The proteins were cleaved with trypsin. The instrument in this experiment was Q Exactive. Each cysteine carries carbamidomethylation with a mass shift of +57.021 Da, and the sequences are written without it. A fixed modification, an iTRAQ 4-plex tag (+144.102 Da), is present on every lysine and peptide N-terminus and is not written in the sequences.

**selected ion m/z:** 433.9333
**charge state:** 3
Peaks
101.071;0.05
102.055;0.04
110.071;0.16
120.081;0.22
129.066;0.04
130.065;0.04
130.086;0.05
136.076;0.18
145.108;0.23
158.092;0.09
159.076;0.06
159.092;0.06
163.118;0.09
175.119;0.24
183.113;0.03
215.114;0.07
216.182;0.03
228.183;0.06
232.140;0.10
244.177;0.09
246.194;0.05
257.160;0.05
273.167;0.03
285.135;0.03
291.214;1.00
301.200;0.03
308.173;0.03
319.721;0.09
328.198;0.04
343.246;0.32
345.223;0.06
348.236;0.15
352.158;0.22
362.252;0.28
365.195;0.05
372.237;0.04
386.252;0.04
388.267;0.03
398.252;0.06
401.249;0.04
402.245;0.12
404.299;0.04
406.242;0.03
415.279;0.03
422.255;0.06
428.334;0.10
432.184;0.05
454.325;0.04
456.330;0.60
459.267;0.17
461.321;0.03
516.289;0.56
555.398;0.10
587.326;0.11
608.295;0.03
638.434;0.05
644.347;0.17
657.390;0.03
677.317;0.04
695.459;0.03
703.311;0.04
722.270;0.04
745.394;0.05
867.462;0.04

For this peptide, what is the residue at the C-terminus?
R = arginine.

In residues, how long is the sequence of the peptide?
Peptide length = 13 residues.

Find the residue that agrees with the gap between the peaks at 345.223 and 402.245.
For a gap of 57.022, the match is glycine (G), with residue mass 57.021.

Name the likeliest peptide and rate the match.
VVLVTGAGGGLGR (99%)

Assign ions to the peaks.
GA-28 internal	101.071
GA internal	129.066
whole tag	145.108
y_1-17	158.092
TG internal	159.076
y_1	175.119
y_2-17	215.114
a_1	216.182
y_2	232.140
b_1	244.177
y_3-17	328.198
b_2	343.246
y_3	345.223
y_4	402.245
a_3	428.334
b_3	456.330
y_5	459.267
y_6	516.289
b_4	555.398
y_7	587.326
b_5-18	638.434
y_8	644.347
b_6-18	695.459
y_9	745.394

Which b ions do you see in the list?
b1, b2, b3 and b4.

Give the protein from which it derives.
Peroxisomal multifunctional enzyme type 2 (Hsd17b4, P51660), residues 11 to 23.

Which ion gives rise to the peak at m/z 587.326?
The identity of the m/z 587.326 peak is y_7: the last 7 residues (AGGGLGR), charge 1+.